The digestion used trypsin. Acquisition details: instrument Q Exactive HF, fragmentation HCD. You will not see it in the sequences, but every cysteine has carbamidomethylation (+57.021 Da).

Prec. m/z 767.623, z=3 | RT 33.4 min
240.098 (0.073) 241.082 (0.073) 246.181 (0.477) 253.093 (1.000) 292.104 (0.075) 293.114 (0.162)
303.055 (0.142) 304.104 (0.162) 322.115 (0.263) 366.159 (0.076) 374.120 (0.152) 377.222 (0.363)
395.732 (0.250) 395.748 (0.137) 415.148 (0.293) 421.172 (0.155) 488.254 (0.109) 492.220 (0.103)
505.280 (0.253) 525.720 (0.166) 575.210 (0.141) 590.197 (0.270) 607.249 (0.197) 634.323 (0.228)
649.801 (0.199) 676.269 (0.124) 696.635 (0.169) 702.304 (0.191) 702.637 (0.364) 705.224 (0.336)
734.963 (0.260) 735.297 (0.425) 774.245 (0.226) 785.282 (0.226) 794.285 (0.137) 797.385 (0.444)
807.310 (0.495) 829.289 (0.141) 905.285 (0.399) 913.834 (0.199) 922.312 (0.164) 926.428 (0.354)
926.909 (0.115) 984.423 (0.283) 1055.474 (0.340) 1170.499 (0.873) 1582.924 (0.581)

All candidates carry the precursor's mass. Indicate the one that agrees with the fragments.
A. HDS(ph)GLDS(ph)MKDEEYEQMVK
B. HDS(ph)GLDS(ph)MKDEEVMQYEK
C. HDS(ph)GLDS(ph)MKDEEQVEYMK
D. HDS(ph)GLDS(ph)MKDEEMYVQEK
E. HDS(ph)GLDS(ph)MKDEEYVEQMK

Select A (HDS(ph)GLDS(ph)MKDEEYEQMVK). Compare the matched b and y ions: 12 for A, 8 for B, 8 for C, 8 for D and 9 for E.

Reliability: secure
Ions assigned: 253.093: b2, 1170.499: y9, 246.181: y2, 797.385: y6, 735.297: prec-98^3+i, 905.285: b8-98, 377.222: y3, 926.428: y7, 1055.474: y8, 705.224: b6, 590.197: b5, 322.115: b3-98, 734.963: prec-98^3, 505.280: y4, 634.323: y5, 785.282: b13-98^2, 774.245: b7-98, 649.801: y10^2, 913.834: b15-98^2, 607.249: b6-98, 293.114: int(EY), 421.172: int(YEQ), 374.120: int(DEE), 488.254: y4-17, 492.220: b5-98